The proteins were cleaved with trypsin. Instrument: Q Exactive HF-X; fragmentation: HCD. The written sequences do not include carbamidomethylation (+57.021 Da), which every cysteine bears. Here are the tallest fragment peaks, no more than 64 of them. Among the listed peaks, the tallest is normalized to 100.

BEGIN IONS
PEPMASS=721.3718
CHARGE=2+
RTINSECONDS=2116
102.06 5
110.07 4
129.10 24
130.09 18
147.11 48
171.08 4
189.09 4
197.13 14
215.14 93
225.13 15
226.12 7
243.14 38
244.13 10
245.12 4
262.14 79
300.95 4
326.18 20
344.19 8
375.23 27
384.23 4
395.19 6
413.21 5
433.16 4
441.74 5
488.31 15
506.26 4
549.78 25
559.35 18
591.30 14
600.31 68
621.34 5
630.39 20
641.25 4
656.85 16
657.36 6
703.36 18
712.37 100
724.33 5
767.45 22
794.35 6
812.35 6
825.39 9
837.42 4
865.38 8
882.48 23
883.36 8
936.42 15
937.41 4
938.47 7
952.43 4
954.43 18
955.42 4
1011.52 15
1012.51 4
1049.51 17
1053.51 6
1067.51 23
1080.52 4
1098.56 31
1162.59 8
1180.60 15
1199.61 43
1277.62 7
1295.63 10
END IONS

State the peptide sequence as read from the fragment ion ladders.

Charge 2+ and m/z 721.3718 put the neutral mass of the precursor at 1440.729 Da.

The y series goes from the C-terminus, and its starting value is water plus a proton (19.018):
y1 147.11: +128.09 = K
y2 262.14: +115.03 = D
y3 375.23: +113.09 = L/I
y4 488.31: +113.08 = L/I
y5 559.35: +71.04 = A
y6 630.39: +71.04 = A
y7 767.45: +137.06 = H
y8 882.48: +115.03 = D
y9 1011.52: +129.04 = E
y10 1098.56: +87.04 = S
y11 1199.61: +101.05 = T
Gap between the last y ion and the whole peptide (MH+): 242.13 = a gap consistent with E + L/I, or K + N

b-ion series, N-terminus onward, starting at 1.007 (a proton):
b2 243.14: +242.13 = a gap consistent with E + L/I, or K + N
b3 344.19: +101.05 = T
b? 812.35: +468.16 = a gap of unknown composition
b? 954.43: +142.08 = a mass that would fit A + A
b? 1067.51: +113.08 = L/I
b? 1180.60: +113.09 = L/I
b? 1295.63: +115.03 = D
End of the b ladder to MH+ - H2O: 128.10 = K

From these steps alone: [242.13 Da]TSEDHAALLDK. Each L may be isoleucine.

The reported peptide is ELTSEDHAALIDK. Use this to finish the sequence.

The gap of 242.13 is EL, calculated 242.127.
The whole peptide comes to 1440.710 Da, against 1440.729 measured.

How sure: very high, 99%
Peak identities:
y1+ 147.11
y2+ 262.14
y3+ 375.23
y4+ 488.31
y5+ 559.35
y6+ 630.39
y7+ 767.45
y7++ 384.23
y8+ 882.48
y8++ 441.74
y9+ 1011.52
y10+ 1098.56
y10++ 549.78
y11+ 1199.61
y11++ 600.31
y12++ 656.85
b2+ 243.14
b3+ 344.19
b7+ 812.35
b9+ 954.43
b10+ 1067.51
b11+ 1180.60
b12+ 1295.63
y1-H2O+ 129.10
y1-NH3+ 130.09
y2-H2O+ 244.13
y2-NH3+ 245.12
y11-H2O++ 591.30
b2-H2O+ 225.13
b3-H2O+ 326.18
b4-H2O+ 413.21
b7-H2O+ 794.35
b8-H2O+ 865.38
b9-H2O+ 936.42
b10-H2O+ 1049.51
b11-H2O+ 1162.59
b12-H2O+ 1277.62
a1+ 102.06
a2+ 215.14
precursor-H2O++ 712.37
internal TS-H2O 171.08
internal TS 189.09
internal TSED 433.16
imm. H 110.07